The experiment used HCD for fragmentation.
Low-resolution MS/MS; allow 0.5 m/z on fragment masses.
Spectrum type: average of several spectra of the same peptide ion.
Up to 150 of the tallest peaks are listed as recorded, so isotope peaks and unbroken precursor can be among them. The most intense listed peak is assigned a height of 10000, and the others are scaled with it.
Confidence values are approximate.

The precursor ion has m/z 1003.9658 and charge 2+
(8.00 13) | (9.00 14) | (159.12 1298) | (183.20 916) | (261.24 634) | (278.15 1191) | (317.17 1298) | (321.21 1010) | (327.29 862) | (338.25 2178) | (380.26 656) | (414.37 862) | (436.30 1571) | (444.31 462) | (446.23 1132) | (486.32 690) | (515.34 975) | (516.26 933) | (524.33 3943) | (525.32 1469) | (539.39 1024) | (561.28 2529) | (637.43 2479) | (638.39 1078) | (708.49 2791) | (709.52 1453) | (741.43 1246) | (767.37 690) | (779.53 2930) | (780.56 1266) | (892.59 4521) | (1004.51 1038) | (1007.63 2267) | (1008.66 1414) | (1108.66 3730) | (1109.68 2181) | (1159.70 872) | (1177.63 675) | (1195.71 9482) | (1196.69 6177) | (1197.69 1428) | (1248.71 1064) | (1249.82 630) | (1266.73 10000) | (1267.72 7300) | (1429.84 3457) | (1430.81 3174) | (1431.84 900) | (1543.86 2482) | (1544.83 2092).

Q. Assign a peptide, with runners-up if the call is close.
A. SDGGFNYASTDLAALWYR (confidence 0.99)

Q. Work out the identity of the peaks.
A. 338.25: y2 +YR; 524.33: y3 +W; 637.43: y4 +L; 708.49: y5 +A; 779.53: y6 +A; 892.59: y7 +L; 1007.63: y8 +D; 1108.66: y9 +T; 1195.71: y10 +S; 1266.73: y11 +A; 1429.84: y12 +Y; 1543.86: y13 +N; 317.17: b4; 741.43: b7 +FNY; 321.21: y2-NH3; 1177.63: y10-H2O; 1248.71: y11-H2O; 446.23: b5-H2O; 561.28: b6-NH3; 436.30: a5; 159.12: immonium W; 525.32: y3+i; 638.39: y4+i; 709.52: y5+i; 780.56: y6+i; 1008.66: y8+i; 1109.68: y9+i; 1196.69: y10+i; 1249.82: y11-H2O+i; 1267.72: y11+i; 1430.81: y12+i; 1544.83: y13+i

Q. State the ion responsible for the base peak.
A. Identity of m/z 1266.73: y11 - the last 11 residues (ASTDLAALWYR), charge 1+.

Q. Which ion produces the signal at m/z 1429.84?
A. Ion y12 is the peak at m/z 1429.84: the last 12 residues (YASTDLAALWYR), charge 1+.

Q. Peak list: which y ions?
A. y2, y3, y4, y5, y6, y7, y8, y9, y10, y11, y12 and y13.